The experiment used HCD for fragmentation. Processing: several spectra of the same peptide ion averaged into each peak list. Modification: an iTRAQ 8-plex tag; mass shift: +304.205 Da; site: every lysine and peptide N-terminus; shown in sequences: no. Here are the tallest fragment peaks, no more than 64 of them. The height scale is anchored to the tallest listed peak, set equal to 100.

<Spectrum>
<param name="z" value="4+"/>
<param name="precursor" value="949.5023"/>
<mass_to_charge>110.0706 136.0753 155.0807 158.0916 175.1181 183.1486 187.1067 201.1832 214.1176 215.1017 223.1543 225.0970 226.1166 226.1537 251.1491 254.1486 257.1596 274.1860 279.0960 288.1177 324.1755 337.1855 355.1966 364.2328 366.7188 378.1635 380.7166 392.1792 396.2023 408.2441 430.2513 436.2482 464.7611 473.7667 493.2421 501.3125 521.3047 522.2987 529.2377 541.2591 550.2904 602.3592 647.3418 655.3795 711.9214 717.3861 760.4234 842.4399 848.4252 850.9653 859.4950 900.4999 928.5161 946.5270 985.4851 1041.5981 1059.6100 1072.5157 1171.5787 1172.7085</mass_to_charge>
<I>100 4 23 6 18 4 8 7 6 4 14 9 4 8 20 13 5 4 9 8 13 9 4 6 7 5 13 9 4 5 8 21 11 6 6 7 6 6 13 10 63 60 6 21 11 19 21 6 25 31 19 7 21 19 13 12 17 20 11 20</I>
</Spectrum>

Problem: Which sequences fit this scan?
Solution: MNPLVSLLHLYDVVNAPGVTADVSHMDTGAVVR
Confidence in the match: high
Other possibilities: none

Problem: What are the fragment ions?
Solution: 110.0706 H immonium; 550.2904 b2; 602.3592 y6; 850.9653 b12++; 848.4252 y8; 155.0807 int PG; 760.4234 b4; 655.3795 b9++; 928.5161 b6-H2O; 436.2482 b1; 1072.5157 y10; 251.1491 int LH; 1172.7085 b8; 859.4950 b5; 717.3861 y7; 946.5270 b6; 175.1181 y1; 1059.6100 b7; 223.1543 int LH-CO; 529.2377 int HLYD; 985.4851 y9; 254.1486 int PGV; 1041.5981 b7-H2O; 1171.5787 y11; 711.9214 b10++; 541.2591 int PGVTAD; 225.0970 int SH; 392.1792 int LYD; 279.0960 int YD; 187.1067 int VS; 288.1177 int TAD; 900.4999 b13++; 501.3125 y5; 647.3418 b3; 214.1176 int VN; 493.2421 y9++; 364.2328 int LLH; 522.2987 a2; 158.0916 y1-NH3; 378.1635 int YDV; 257.1596 y2-NH3; 215.1017 int DV; 355.1966 int PGVT; 136.0753 Y immonium; 274.1860 y2; 226.1166 int APG

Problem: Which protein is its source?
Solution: Malate dehydrogenase 2, peroxisomal (PMDH2, Q9ZP05), residues 64 to 96.